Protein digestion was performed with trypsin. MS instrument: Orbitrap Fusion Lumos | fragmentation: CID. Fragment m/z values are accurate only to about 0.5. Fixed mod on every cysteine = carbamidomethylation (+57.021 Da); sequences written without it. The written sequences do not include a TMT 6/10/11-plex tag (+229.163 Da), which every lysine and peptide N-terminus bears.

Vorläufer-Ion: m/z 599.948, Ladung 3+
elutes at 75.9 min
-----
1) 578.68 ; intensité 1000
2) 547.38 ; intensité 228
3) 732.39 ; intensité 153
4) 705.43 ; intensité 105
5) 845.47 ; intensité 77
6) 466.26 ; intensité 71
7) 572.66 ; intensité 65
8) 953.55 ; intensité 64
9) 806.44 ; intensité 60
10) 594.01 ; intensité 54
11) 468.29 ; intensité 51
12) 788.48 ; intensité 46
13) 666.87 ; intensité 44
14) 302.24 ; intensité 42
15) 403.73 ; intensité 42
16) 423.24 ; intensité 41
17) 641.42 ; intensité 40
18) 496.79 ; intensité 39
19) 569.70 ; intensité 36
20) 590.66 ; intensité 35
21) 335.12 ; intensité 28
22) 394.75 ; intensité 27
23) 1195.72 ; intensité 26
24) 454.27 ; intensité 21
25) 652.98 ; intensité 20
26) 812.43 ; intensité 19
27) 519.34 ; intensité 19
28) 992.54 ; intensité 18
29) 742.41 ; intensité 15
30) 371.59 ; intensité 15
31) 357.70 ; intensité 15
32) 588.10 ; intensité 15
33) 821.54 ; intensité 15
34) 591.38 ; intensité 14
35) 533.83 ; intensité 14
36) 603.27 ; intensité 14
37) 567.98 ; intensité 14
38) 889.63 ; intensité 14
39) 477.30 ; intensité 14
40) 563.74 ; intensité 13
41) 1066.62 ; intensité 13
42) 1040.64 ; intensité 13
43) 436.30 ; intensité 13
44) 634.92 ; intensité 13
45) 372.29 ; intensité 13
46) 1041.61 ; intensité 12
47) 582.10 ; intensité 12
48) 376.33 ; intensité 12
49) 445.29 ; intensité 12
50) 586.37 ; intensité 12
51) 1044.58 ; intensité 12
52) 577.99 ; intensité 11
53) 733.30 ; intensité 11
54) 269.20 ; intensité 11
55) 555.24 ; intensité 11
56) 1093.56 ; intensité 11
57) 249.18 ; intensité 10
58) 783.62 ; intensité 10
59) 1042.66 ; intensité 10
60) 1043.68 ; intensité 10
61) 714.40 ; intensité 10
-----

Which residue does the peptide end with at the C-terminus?
Residue: arginine (R).

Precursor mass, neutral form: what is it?
1796.822 Da, calculated as (m/z − 1.00728) × 3.

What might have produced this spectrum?
- AAM(ox)ADTFLEHMCR	0.99

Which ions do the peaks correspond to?
302.24 = y4 2+; 335.12 = y2; 394.75 = b6-H2O 2+; 423.24 = y6 2+; 466.26 = y3; 468.29 = b7-H2O 2+; 496.79 = y7 2+; 547.38 = y8 2+; 594.01 = precursor-H2O 3+; 666.87 = b10 2+; 705.43 = b5; 732.39 = y5; 733.30 = y5 M+1; 788.48 = b6-H2O; 806.44 = b6; 845.47 = y6; 953.55 = b7; 1195.72 = b9

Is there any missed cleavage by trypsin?
Zero.